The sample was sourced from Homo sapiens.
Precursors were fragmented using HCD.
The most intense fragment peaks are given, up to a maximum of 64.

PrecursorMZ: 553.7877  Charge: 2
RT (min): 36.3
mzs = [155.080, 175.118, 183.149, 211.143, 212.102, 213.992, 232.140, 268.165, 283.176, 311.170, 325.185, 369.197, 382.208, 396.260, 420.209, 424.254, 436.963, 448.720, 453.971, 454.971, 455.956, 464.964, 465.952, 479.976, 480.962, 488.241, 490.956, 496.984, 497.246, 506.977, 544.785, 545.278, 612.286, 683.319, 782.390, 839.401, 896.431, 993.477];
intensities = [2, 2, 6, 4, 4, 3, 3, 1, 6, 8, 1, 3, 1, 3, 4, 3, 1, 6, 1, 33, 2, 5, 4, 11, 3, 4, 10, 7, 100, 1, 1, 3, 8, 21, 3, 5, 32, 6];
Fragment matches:
ion	m/z
internal PG	155.080
y1	175.118
a2	183.149
b2	211.143
internal PGG	212.102
y2	232.140
b3	268.165
internal PGGV	311.170
b4	325.185
y3	369.197
internal PGGVA	382.208
a5	396.260
y8++	420.209
b5	424.254
y9++	448.720
y10-H2O++	488.241
y10++	497.246
precursor-H2O++	544.785
precursor-NH3++	545.278
y5	612.286
y6	683.319
y7	782.390
y8	839.401
y9	896.431
y10	993.477
Likeliest peptide: LPGGVADQHGR (99%)
Monoisotopic mass: 1105.5629 Da | Precursor error: -1.8 ppm | Bonds covered: 9 of 10 | Protein's organism: Homo sapiens | Precursor neutral mass: 1105.561 Da | Order not shown by the fragments: D7-Q8